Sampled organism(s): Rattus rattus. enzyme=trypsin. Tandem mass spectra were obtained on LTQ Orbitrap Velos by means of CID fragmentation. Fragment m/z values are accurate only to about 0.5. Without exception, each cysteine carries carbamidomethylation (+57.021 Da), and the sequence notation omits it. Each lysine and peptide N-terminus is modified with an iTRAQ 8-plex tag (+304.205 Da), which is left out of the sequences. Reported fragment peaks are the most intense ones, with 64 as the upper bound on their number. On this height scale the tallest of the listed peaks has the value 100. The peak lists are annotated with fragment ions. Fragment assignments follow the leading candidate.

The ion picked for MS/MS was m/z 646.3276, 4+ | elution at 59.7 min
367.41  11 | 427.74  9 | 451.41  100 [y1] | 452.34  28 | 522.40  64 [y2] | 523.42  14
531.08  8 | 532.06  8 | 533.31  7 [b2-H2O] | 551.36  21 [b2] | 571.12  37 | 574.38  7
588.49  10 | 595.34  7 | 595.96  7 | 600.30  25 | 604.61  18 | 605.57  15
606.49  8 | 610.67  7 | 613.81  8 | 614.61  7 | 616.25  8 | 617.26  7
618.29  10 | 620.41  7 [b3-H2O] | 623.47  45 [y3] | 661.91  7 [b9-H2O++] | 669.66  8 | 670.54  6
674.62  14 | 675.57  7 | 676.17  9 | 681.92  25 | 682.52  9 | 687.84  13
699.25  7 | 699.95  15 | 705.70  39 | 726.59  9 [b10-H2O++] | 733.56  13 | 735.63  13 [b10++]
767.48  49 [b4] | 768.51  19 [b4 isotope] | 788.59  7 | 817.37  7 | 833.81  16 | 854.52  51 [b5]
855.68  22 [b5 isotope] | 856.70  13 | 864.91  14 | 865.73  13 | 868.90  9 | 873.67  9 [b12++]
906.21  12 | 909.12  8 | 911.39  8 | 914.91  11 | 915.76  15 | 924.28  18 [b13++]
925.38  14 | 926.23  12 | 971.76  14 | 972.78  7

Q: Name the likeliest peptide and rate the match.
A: M(ox)VSESPQM(ox)NEFETLTAK
P(correct): 0.99
Other candidates: -

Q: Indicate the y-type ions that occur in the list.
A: y1, y2 and y3.